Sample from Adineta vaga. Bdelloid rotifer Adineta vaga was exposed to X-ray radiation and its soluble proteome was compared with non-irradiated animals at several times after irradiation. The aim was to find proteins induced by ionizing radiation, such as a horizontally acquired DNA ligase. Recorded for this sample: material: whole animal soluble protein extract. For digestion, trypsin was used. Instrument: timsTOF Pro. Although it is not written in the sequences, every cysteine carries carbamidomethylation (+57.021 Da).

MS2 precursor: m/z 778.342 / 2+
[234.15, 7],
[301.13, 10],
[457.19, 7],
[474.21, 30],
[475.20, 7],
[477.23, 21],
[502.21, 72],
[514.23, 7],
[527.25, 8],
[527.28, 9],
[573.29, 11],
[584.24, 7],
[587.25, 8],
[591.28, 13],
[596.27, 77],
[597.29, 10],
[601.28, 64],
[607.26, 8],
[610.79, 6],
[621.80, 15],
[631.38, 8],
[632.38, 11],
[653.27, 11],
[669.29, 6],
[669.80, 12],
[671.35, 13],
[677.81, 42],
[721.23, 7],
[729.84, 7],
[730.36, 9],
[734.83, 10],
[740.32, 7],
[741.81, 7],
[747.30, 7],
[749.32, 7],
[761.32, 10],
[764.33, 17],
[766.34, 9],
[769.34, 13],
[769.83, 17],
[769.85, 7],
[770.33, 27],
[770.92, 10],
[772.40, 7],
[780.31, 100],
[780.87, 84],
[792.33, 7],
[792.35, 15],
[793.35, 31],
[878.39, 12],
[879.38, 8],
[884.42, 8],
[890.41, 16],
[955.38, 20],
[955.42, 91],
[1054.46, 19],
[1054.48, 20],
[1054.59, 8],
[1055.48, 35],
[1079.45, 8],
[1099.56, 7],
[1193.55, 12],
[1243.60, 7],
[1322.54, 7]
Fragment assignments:
234.15,y(2)
477.23,y(5)
591.28,y(6)
792.35,y(8)
955.42,y(9)
1054.48,y(10)
596.27,y(11)++
677.81,y(12)++
734.83,y(13)++
502.21,b(4)
601.28,b(5)
764.33,b(6)
878.39,b(7)
1079.45,b(9)
1322.54,b(12)
669.29,y(12)-NH3++
584.24,b(5)-NH3
474.21,b(8)-H2O++
653.27,b(12)-NH3++
769.34,p-H2O++
769.83,p-NH3++
770.33,p-NH3++ 13C
Suggested sequence: SNYHVYNSNGGESK, firm, 99%
Molecular formula: C65H94N20O25
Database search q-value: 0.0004
Order not fixed by the main ion series: G10-E12, S13-K14